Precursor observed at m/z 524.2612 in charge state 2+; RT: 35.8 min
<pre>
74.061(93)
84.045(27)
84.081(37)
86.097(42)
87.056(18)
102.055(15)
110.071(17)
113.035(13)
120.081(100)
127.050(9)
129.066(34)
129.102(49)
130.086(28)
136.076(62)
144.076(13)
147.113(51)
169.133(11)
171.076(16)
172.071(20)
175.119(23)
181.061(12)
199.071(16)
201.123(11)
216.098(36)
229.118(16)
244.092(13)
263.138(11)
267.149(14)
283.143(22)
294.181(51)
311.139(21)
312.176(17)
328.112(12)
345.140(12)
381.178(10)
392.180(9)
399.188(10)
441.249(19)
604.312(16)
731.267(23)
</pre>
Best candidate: TNEVYFFK, confident, 99%
Molecular formula: C51H70N10O14
Share of listed intensity explained: 72%
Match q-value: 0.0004
Stretches of unproven order: T1-N2
Marked peaks:
y1: 147.11
y2: 294.18
y3: 441.25
y4: 604.31
b2: 216.10
b3: 345.14
y1-H2O: 129.10
y1-NH3: 130.09
b2-NH3: 199.07
b3-NH3: 328.11
a1: 74.06
EV-CO internal: 201.12
EV internal: 229.12
NE internal: 244.09
VY internal: 263.14
YF-CO internal: 283.14
YF internal: 311.14
EVY internal: 392.18
imm E-H2O: 84.05
imm K-NH3: 84.08
imm N: 87.06
imm E: 102.06
imm F: 120.08
imm Y: 136.08

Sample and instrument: Protease used: trypsin. Precursor fragmentation: HCD.